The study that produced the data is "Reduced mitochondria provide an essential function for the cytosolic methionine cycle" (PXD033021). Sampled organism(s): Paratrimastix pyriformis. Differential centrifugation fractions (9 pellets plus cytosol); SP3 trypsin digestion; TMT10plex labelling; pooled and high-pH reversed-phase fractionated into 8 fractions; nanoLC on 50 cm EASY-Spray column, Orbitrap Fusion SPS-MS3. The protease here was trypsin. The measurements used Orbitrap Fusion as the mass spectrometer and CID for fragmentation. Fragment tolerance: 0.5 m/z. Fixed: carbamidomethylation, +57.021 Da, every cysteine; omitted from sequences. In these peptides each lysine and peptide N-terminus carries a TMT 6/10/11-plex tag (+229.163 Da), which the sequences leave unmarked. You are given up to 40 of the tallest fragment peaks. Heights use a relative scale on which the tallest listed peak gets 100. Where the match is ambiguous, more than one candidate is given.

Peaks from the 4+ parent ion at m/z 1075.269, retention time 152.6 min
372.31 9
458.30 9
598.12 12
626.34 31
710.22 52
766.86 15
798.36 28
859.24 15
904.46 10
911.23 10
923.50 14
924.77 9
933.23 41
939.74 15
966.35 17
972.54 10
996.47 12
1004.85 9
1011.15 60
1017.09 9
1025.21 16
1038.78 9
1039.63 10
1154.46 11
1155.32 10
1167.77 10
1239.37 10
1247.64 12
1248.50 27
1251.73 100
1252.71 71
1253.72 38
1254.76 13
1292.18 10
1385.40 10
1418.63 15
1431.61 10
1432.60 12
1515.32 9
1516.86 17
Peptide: AAPEPEVAFNYLGQFQGDEEAPEAASVPSTPAPGWAPDR (prob. 60%); alternatively other (prob. 40%)
Precursor neutral mass: 4297.047 Da
Fragment matches:
  458.30 y4
  798.36 y7
  966.35 y9
  1154.46 y11
  1251.73 y12
  626.34 y12^2
  372.31 b2
  598.12 b4
  923.50 b7
  1418.63 b11
  996.47 b16^2
  1025.21 b17^2
  1515.32 b27-H2O^2
  1431.61 b25^2 or y28-H2O^2
  1155.32 y11 isotope
  1252.71 y12 isotope